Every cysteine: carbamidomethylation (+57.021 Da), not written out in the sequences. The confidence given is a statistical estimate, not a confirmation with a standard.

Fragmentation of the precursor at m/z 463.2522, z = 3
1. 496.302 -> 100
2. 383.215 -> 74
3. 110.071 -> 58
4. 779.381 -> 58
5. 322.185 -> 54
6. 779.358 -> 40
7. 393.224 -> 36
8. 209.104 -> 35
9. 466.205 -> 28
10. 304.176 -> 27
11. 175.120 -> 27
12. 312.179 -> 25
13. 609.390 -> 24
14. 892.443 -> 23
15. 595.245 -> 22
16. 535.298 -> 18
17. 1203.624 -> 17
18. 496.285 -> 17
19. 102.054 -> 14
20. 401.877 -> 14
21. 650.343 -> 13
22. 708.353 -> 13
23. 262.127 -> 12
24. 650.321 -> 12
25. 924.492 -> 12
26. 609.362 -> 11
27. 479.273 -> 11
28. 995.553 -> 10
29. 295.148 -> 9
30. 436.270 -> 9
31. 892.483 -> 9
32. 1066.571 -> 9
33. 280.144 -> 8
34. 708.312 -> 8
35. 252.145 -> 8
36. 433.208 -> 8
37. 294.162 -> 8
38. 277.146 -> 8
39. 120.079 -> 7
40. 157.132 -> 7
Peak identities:
y1 +R: 175.12
y2 +H: 312.18
y3 +A: 383.22
y4 +L: 496.30
y5 +L: 609.39
y8 +ADE: 924.49
y10 +AA: 1066.57
y11 +H: 1203.62
y11 3+: 401.88
b3 +ALH: 322.19
b4 +A: 393.22
b6 +AA: 535.30
b7 +D: 650.32
b8 +E: 779.36
b9 +L: 892.44
y2-NH3: 295.15
y4-NH3: 479.27
y12-NH3 2+: 650.34
b3-H2O: 304.18
a2: 157.13
int HA: 209.10
imm E: 102.05
imm H: 110.07
Peptide matches:
1. ALHAAADELLAHR [0.99]
Formula: C60H98N20O18
Precursor error: -1.5 ppm
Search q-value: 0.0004
Precursor neutral mass: 1386.735 Da
Residues the ladder does not order: A1-L2

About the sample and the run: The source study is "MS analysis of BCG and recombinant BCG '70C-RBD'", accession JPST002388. Conditions of this sample: organism: Mycobacterium bovis BCG; medium: Sauton medium; extract: SDS-PAGE gel band, in-gel trypsin digest. Digestion of the proteins employed trypsin. Instrument = TripleTOF 5600.